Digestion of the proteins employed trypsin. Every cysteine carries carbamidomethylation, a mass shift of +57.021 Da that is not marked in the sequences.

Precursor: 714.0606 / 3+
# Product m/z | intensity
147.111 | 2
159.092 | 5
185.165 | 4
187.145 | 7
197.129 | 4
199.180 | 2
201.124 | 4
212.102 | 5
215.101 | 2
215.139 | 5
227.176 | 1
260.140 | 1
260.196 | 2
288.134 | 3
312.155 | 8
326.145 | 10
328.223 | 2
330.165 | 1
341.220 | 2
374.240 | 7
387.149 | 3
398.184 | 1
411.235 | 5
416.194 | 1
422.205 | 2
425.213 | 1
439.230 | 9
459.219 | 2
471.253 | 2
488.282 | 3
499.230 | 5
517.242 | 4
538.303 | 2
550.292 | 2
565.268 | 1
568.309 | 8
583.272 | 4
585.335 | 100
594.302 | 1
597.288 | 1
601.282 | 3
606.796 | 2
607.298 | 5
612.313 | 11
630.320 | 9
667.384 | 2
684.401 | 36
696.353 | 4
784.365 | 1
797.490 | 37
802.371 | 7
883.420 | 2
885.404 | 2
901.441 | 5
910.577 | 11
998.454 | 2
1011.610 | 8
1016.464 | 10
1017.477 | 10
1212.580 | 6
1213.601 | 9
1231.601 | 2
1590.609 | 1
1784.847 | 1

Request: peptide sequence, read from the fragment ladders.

From precursor m/z 714.0606 and charge 3+, the neutral mass comes to 2139.160 Da.

y series from the C-terminal end, starting value H2O + H+ (19.018):
y1 147.111: +128.093 = K
y2 260.196: +113.085 = L/I
y3 374.240: +114.044 = N
y4 488.282: +114.042 = N
y5 585.335: +97.053 = P
y6 684.401: +99.066 = V
y7 797.490: +113.089 = L/I
y8 910.577: +113.087 = L/I
y9 1011.610: +101.033 = T
Subtracting the last y ion from MH+: 1128.56 = a gap (residues unknown)

b ions read from the N-terminal end; the starting point is a proton (1.007):
b2 288.134: +287.127 = possibly M + R, or T + W
b3 416.194: +128.060 = Q
b4 517.242: +101.048 = T
b5 630.320: +113.078 = L/I
b7 802.371: +172.051 = possibly D + G
b8 901.441: +99.070 = V
b9 1016.464: +115.023 = D

Joining the ladders at b 1016.464 and y 1011.610: 113.10 = L/I

These steps get as far as (287.127 Da)QTL(172.051 Da)VDLTLLVPNNLK, leaving the gaps open. L is written for L/I.

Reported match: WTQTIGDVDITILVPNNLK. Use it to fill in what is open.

WT weighs 287.127, for the gap of 287.127.
GD weighs 172.048, for the gap of 172.051.
Total: 2139.158 Da calculated, 2139.160 Da from the precursor.

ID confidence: 0.98
Assigned peaks:
147.111	y1 +K
260.196	y2 +L
374.240	y3 +N
488.282	y4 +N
585.335	y5 +P
684.401	y6 +V
797.490	y7 +L
910.577	y8 +I
1011.610	y9 +T
288.134	b2 +WT
416.194	b3 +Q
517.242	b4 +T
630.320	b5 +I
802.371	b7 +GD
901.441	b8 +V
1016.464	b9 +D
471.253	y4-NH3
568.309	y5-NH3
667.384	y6-NH3
398.184	b3-H2O
499.230	b4-H2O
612.313	b5-H2O
784.365	b7-H2O
883.420	b8-H2O
998.454	b9-H2O
1212.580	b11-H2O
260.140	a2
187.145	internal TI-CO
197.129	internal VP
199.180	internal IL-CO
212.102	internal PN
215.101	internal DV
215.139	internal TI
227.176	internal IL
312.155	internal DIT-H2O
326.145	internal PNN
328.223	internal ITI
330.165	internal DIT
387.149	internal GDVD
425.213	internal VPNN
439.230	internal PNNL
159.092	immonium W